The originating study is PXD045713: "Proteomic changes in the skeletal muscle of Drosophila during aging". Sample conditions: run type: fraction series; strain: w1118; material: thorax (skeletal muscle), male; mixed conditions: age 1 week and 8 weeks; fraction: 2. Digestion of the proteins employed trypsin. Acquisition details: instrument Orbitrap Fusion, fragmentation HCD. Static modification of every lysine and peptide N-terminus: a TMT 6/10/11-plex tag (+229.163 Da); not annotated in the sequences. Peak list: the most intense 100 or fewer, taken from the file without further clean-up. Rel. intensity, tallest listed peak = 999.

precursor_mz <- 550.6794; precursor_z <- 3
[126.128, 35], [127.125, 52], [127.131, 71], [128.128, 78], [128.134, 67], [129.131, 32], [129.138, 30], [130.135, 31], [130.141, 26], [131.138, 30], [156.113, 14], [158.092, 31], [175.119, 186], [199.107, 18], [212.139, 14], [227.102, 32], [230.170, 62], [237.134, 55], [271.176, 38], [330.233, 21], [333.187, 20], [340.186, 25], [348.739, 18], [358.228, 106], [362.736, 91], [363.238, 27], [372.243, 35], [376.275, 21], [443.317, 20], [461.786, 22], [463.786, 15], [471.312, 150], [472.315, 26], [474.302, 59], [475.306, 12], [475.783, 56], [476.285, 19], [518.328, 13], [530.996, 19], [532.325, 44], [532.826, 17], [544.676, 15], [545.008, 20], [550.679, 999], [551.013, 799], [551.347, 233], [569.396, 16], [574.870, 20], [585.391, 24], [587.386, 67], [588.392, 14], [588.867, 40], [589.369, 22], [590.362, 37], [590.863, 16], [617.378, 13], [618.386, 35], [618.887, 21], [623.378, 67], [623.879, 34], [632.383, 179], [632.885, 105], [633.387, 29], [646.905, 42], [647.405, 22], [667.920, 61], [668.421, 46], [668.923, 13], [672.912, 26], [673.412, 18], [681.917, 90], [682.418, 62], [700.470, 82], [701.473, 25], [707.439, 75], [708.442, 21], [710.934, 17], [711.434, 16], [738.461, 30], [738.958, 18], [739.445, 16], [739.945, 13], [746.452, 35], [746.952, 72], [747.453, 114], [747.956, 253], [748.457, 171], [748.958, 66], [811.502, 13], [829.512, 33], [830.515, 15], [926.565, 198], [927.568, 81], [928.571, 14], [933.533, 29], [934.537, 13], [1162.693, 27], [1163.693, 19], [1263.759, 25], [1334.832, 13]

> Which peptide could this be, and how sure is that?
QLPRPELISVIR - 99%

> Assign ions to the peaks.
126.128,reporter ion
127.125,reporter ion
127.131,reporter ion
128.128,reporter ion
128.134,reporter ion
129.131,reporter ion
129.138,reporter ion
130.135,reporter ion
130.141,reporter ion
131.138,reporter ion
158.092,y1-17
175.119,y1
199.107,internal-PE-28
227.102,internal-PE
230.170,intact tag
271.176,y2-17
330.233,a1
340.186,internal-PEL
358.228,b1
362.736,b4(2+)
363.238,b4(2+) iso1
443.317,a2
463.786,y8(2+)
471.312,b2
472.315,b2 iso1
474.302,y4
475.306,y4 iso1
475.783,b6(2+)
476.285,b6(2+) iso1
532.325,b7(2+)
532.826,b7(2+) iso1
544.676,parent-18(3+)
545.008,parent-17(3+)
550.679,parent(3+)
551.013,parent(3+) iso1
551.347,parent(3+) iso2
587.386,y5
588.392,y5 iso1
588.867,b8(2+)
589.369,b8(2+) iso1
590.362,y10(2+)
590.863,y10(2+) iso1
623.378,b9-18(2+)
623.879,b9-18(2+) iso1
632.383,b9(2+)
632.885,b9(2+) iso1
633.387,b9(2+) iso2
646.905,y11(2+)
647.405,y11(2+) iso1
672.912,b10-18(2+)
673.412,b10-18(2+) iso1
681.917,b10(2+)
682.418,b10(2+) iso1
700.470,y6
701.473,y6 iso1
707.439,b4-17
708.442,b4-17 iso1
738.461,b11(2+)
738.958,b11(2+) iso1
811.502,y7-18
829.512,y7
830.515,y7 iso1
926.565,y8
927.568,y8 iso1
928.571,y8 iso2
933.533,b6-17
934.537,b6-17 iso1
1162.693,y10-17
1163.693,y10-17 iso1
1263.759,b9